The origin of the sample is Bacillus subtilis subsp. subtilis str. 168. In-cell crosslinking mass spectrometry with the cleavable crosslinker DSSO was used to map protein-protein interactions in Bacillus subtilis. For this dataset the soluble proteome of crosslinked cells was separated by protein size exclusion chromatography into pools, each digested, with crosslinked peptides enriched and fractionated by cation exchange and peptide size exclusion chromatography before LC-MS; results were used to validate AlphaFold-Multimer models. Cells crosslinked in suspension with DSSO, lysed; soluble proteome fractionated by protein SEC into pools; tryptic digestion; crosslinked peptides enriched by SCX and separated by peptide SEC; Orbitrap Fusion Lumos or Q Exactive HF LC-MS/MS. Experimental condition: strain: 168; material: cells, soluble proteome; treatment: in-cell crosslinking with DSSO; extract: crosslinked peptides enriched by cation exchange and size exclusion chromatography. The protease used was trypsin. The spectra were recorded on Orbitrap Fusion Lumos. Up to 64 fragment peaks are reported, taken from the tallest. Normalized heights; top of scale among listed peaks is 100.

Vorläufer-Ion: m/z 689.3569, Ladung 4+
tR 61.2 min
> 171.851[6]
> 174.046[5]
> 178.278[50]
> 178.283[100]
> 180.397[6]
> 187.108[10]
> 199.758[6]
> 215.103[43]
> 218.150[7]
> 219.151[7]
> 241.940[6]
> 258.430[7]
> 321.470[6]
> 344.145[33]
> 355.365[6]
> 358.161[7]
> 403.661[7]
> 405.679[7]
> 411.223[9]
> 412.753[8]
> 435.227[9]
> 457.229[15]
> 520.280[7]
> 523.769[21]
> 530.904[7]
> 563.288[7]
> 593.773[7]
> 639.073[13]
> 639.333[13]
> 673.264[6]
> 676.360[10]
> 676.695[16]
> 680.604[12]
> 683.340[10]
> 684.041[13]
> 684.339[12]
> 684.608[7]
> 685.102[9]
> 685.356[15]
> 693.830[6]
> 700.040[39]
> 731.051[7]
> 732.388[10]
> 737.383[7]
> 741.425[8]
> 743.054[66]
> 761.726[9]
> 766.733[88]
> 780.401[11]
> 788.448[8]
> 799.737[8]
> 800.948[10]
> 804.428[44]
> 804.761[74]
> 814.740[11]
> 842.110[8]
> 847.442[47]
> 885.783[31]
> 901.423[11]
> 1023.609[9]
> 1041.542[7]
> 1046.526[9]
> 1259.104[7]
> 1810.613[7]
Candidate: VDELAEALNLRGYAAEGIHGDLTQAK
Conf.: strong
Error: +0.0 ppm; Matched intensity: 53%; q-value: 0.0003; Protein match: DEAD-box ATP-dependent RNA helicase CshA (cshA, P96614); Protein positions: 254-279; Neutral mass: 2753.398 Da; Residues the ladder does not order: L8-E16, G17-I18, G20-Q24, A25-K26
Ions assigned:
218.150	y2
732.388	y7
435.227	y8++
520.280	y10++
676.360	y19+++
700.040	y20+++
743.054	y21+++
766.733	y22+++
804.428	y23+++
847.442	y24+++
885.783	y25+++
215.103	b2
344.145	b3
457.229	b4
187.108	a2
685.102	precursor-NH3++++
358.161	internal DEL
676.695	y19+++ 13C
685.356	precursor-NH3++++ 13C
804.761	y23+++ 13C